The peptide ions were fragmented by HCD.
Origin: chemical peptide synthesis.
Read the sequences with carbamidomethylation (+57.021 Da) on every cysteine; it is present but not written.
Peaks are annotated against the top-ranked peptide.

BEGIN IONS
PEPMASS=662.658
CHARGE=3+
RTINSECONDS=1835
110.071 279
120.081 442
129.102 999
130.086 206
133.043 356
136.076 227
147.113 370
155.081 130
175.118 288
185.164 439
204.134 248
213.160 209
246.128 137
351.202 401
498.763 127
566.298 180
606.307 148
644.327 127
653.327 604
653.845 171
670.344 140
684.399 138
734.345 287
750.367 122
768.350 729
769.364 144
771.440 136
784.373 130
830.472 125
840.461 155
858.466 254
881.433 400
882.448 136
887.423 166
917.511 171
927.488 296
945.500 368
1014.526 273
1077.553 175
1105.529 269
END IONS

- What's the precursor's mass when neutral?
  Take the m/z, subtract 1.00728, multiply what remains by 3, and you get 1984.952 Da.

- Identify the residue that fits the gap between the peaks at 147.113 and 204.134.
  A residue mass of 57.021, that of glycine (G), matches the observed gap of 57.021.

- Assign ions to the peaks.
  120.081 is immonium F, 129.102 is y1-H2O, 130.086 is y1-NH3, 133.043 is immonium C(cam), 147.113 is y1, 185.164 is a2, 204.134 is y2, 213.160 is b2, 351.202 is y3, 566.298 is y5, 653.327 is y6, 684.399 is b6, 768.350 is y7, 771.440 is b7, 830.472 is a8, 840.461 is b8-H2O, 858.466 is b8, 881.433 is y8, 927.488 is b9-H2O, 945.500 is b9, 1105.529 is b10

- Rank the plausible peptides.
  {"IVLRSDSSSCLDSSQFGK": "99%"}

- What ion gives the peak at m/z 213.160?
  m/z 213.160 is due to b2, that is, the first 2 residues (IV), charge 1+.

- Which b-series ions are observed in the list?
  b2, b6, b7, b8, b9 and b10.

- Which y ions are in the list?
  y1, y2, y3, y5, y6, y7 and y8.